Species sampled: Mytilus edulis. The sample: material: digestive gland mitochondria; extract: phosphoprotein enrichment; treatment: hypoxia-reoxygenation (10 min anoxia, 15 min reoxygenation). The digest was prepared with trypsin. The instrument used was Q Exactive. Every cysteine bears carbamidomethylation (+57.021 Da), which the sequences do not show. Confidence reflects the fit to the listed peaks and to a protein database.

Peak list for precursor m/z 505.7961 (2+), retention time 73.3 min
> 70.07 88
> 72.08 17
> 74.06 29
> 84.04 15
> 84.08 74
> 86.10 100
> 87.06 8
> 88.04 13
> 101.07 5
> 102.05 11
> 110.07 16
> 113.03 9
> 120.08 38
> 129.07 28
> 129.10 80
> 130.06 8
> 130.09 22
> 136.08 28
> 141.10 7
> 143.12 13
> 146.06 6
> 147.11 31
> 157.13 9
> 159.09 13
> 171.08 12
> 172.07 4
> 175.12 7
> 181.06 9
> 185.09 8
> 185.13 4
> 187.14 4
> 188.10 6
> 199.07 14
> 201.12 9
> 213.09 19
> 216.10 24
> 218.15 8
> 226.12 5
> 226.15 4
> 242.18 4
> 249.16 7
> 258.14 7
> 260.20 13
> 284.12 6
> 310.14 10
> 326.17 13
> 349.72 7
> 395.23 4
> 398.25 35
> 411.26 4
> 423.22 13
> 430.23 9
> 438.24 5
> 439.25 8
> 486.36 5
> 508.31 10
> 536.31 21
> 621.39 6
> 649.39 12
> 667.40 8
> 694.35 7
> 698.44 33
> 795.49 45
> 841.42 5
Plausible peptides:
1. TNPPDLLLK, probability 99%
Calculated monoisotopic mass: 1009.5808 Da; Share of listed intensity explained: 67%; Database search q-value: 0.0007; Protein match: GPR139 (MEDL_64459, A0A8S3V6C1); Protein positions: 402-410; Organism: Mytilus edulis; Observed mass: 1009.578 Da; Residues the ladder does not order: T1-N2, P4-D5
Interpreted peaks:
147.11 y1
260.20 y2
486.36 y4
698.44 y6
349.72 y6++
795.49 y7
398.25 y7++
216.10 b2
129.10 y1-H2O
130.09 y1-NH3
242.18 y2-H2O
199.07 b2-NH3
74.06 a1
188.10 a2
185.09 int. PD-CO
213.09 int. PD
310.14 int. PPD
326.17 int. PDL
423.22 int. PPDL
439.25 int. PDLL
536.31 int. PPDLL
649.39 int. PPDLLL
70.07 immonium P
84.08 immonium K-NH3
86.10 immonium L/I
87.06 immonium N
88.04 immonium D